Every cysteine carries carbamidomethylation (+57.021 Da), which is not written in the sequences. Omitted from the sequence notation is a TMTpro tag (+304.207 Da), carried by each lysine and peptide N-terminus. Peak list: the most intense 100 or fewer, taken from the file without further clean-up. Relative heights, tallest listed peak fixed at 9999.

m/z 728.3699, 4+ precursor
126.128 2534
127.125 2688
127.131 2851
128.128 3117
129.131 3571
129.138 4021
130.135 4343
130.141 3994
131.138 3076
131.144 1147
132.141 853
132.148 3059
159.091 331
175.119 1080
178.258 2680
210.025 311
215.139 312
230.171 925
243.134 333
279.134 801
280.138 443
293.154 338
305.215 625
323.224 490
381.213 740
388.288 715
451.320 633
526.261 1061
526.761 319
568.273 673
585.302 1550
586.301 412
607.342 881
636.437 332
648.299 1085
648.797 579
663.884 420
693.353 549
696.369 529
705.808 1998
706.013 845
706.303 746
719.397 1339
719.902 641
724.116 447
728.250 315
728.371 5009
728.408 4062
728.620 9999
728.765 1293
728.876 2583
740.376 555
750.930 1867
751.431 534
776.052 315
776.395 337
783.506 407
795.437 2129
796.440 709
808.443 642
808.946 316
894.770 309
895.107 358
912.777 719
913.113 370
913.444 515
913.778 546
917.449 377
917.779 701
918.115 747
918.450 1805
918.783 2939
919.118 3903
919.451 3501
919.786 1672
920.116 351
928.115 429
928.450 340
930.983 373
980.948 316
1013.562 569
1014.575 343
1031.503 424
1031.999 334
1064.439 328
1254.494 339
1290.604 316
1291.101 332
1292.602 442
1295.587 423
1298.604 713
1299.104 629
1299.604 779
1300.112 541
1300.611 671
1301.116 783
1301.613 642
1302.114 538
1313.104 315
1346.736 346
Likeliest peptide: WSDRSDEDDWSKPLPPSER
Estimated probability: 99%
Mods: only the fixed ones
Chemical formula: C115[13C]14H194N30[15N]4O42
Monoisotopic mass: 2909.4441 Da
Error: +2.2 ppm
Share of listed intensity explained: 60%
Bonds covered: 8 of 18
Protein: ATP-dependent RNA helicase DDX3Y (Ddx3y, Q62095)
Protein's organism: Mus musculus
Stretches of unproven order: W1-D3, S5-D6, E7-D8, W10-K12, P13-L14, P15-E18
Assigned peaks:
728.620  precursor++++ isotope
728.371  precursor++++
130.135  reporter
129.138  reporter
130.141  reporter
129.131  reporter
128.128  reporter
131.138  reporter
132.148  reporter
127.131  reporter
127.125  reporter
728.876  precursor++++ 2nd isotope
126.128  reporter
795.437  y7
705.808  b9++
750.930  y10++
585.302  y5
131.144  reporter
648.299  b8++
175.119  y1
526.261  b6++
132.141  reporter
706.013  b12+++
796.440  y7 isotope
568.273  y5-NH3
808.443  y11++
305.215  intact tag
648.797  b8++ isotope
693.353  b3
751.431  y10++ isotope
724.116  precursor-NH3++++
1031.503  y15++
1295.587  b8
586.301  y5 isotope
293.154  y5++
1031.999  y15++ isotope
159.091  imm W
526.761  b6++ isotope
808.946  y11++ isotope
776.052  b14+++

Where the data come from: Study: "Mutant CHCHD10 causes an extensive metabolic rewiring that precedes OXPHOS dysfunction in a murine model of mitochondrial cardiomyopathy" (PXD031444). Derived from Mus musculus. Experimental condition: material: heart. Digest: trypsin. Run on Orbitrap Fusion Lumos, fragmented with HCD.